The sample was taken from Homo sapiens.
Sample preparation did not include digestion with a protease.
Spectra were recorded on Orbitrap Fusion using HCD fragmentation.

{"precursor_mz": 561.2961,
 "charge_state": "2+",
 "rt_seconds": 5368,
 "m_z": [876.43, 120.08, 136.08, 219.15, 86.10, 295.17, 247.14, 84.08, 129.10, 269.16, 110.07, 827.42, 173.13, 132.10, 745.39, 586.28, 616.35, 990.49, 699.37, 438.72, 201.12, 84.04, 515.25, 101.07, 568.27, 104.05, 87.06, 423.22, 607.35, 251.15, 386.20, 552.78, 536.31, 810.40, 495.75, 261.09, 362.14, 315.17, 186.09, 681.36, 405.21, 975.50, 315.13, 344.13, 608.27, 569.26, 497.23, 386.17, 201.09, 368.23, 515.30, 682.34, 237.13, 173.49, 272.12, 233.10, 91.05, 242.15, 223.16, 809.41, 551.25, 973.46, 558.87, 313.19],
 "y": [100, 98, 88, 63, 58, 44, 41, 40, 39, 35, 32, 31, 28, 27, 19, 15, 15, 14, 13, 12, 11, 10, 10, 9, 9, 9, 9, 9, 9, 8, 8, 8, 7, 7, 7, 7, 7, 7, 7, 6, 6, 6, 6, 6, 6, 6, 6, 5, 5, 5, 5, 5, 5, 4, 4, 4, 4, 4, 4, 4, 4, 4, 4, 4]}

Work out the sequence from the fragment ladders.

For the precursor at m/z 561.2961 in charge state 2+, the neutral mass is 1120.578 Da.

With water plus a proton (19.018) as the starting point, the y ladder from the C-terminus reads:
y1 132.10: +113.08 = L/I
y2 295.17: +163.07 = Y
y3 423.22: +128.05 = Q
y4 536.31: +113.09 = L/I
y5 607.35: +71.04 = A
Difference between MH+ and the last y ion: 514.23 = an open gap

From a start of one proton (1.007), the b ions read from the N-terminal end:
b2 201.12: +200.11 = a gap that may be L/I + S, or T + V (this step gives no order)
b3 315.17: +114.05 = N
b4 386.20: +71.03 = A
b5 515.25: +129.05 = E
b6 586.28: +71.03 = A
b7 699.37: +113.09 = L/I
b8 827.42: +128.05 = Q
b9 990.49: +163.07 = Y
Final b -> MH+ less water: 113.08 = L/I

So far the sequence reads [200.11 Da]NAEALQYL, with masses in place of the unread parts. L is written for L/I.

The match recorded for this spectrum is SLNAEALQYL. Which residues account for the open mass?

200.11: SL, 200.116 by calculation
Calculated mass 1120.576 Da; observed 1120.578 Da.

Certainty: almost certain
Peak annotations: Imm-Y (136.08), Imm-L/I (86.10), y2+ (295.17), b8+ (827.42), a2+ (173.13), y1+ (132.10), b6+ (586.28), b9+ (990.49), b7+ (699.37), b2+ (201.12), Imm-E-H2O (84.04), b5+ (515.25), Imm-Q (101.07), b6-H2O+ (568.27), Imm-N (87.06), y3+ (423.22), y5+ (607.35), b4+ (386.20), prec-NH3++ (552.78), y4+ (536.31), b8-NH3+ (810.40), b3+ (315.17), b7-H2O+ (681.36), y3-H2O+ (405.21), int NAE (315.13), b6-NH3+ (569.26), b5-H2O+ (497.23), int NAEA (386.17), b7-NH3+ (682.34), int AEA (272.12), b8-H2O+ (809.41), b9-NH3+ (973.46), int ALQ (313.19)
Probable co-eluting peptide: FVMETFVHL/2 at m/z 561.79, with b2+ (247.14), y2+ (269.16), y3+ (368.23), y4+ (515.30), b5+ (608.27), y5+ (616.35), y6+ (745.39), y7+ (876.43), y8+ (975.50)